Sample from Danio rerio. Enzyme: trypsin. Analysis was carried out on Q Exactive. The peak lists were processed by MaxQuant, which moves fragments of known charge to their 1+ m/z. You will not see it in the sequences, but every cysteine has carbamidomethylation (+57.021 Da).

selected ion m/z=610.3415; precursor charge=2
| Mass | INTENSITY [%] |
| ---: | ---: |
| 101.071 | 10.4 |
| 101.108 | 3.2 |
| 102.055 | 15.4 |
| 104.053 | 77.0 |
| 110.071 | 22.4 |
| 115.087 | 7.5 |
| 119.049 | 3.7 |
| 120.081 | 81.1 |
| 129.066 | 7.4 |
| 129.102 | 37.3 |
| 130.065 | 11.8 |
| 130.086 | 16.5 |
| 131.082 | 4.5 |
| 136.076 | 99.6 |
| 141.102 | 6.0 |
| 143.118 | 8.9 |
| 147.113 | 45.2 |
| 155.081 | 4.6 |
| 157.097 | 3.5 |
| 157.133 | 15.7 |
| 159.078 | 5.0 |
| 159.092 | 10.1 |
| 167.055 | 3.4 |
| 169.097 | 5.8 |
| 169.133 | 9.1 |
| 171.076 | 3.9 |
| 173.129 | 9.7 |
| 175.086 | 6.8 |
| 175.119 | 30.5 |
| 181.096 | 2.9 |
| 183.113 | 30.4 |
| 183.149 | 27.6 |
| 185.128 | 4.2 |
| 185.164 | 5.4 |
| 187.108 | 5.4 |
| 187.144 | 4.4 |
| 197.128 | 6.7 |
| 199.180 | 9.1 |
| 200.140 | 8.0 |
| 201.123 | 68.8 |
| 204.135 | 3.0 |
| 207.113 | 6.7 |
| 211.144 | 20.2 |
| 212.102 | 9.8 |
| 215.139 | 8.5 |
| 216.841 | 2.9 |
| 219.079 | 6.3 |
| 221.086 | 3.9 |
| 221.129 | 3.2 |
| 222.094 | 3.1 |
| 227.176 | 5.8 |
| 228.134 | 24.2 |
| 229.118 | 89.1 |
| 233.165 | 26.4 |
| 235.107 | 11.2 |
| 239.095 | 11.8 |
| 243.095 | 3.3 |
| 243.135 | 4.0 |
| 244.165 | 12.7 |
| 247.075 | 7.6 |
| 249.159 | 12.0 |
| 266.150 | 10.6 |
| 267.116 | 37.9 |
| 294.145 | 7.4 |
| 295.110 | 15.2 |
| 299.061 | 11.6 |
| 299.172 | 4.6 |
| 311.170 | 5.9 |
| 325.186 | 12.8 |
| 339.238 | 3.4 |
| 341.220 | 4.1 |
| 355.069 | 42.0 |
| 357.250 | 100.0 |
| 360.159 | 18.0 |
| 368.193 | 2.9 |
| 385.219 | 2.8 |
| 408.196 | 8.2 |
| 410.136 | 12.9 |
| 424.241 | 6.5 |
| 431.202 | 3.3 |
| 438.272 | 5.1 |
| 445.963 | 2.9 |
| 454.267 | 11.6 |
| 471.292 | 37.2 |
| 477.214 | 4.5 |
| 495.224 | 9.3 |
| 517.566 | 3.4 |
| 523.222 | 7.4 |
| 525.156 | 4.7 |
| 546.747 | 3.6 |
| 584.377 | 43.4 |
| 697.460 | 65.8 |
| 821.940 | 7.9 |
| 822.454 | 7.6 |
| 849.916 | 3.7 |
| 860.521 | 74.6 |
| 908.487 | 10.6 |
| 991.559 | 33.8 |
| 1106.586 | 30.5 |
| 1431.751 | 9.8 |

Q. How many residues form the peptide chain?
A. A total of 10 residues.

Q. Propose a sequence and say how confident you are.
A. {"LDMYILNPLK": 0.99}

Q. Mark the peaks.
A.
  147.113 y(1)
  357.250 y(3)
  471.292 y(4)
  584.377 y(5)
  697.460 y(6)
  860.521 y(7)
  991.559 y(8)
  1106.586 y(9)
  229.118 b(2)
  360.159 b(3)
  523.222 b(4)
  129.102 y(1)-18
  130.086 y(1)-17
  339.238 y(3)-18
  454.267 y(4)-17
  201.123 a(2)
  495.224 a(4)
  183.149 internal-PL-28
  199.180 internal-IL-28
  200.140 internal-LN-28
  211.144 internal-PL
  212.102 internal-NP
  219.079 internal-DM-28
  227.176 internal-IL
  228.134 internal-LN
  247.075 internal-DM
  267.116 internal-MY-28
  295.110 internal-MY
  325.186 internal-LNP
  341.220 internal-ILN
  408.196 internal-MYI
  410.136 internal-DMY
  438.272 internal-ILNP
  101.108 imm(K)
  104.053 imm(M)
  136.076 imm(Y)

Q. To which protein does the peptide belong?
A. Microtubule-associated protein 1A isoform X1 (map1aa, A0A8M1QUZ1), residues 380 to 389.

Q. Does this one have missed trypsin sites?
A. The peptide contains none.